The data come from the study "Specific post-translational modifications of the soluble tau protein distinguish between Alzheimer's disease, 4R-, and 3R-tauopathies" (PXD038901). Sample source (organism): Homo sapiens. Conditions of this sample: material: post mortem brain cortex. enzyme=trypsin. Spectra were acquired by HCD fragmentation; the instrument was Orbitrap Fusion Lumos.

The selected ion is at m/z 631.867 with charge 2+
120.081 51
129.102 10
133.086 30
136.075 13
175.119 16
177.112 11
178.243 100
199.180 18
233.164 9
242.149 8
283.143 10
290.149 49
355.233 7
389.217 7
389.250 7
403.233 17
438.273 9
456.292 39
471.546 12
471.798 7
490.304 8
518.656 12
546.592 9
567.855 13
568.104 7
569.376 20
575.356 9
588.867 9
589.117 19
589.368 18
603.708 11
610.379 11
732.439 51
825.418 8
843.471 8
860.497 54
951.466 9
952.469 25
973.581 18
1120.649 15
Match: [+43.0058]-VFLQYLPAIR, high
Modifications: carbamylation on the N-terminus; Formula: C61H95N15O14; Calculated mass: 1261.7183 Da; Bonds covered: 7 of 9; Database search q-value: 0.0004; Protein: Guanine nucleotide-binding protein subunit alpha-13 (GNA13, Q14344); Organism: Homo sapiens; Observed mass: 1261.719 Da; Stretches of unproven order: P7-I9
Peak assignments:
860.50: y_7
732.44: y_6
120.08: F immonium
290.15: b_2
456.29: y_4
569.38: y_5
973.58: y_8
403.23: b_3
175.12: y_1
1120.65: y_9
136.08: Y immonium
843.47: y_7-17
242.15: LQ internal
389.22: FLQ internal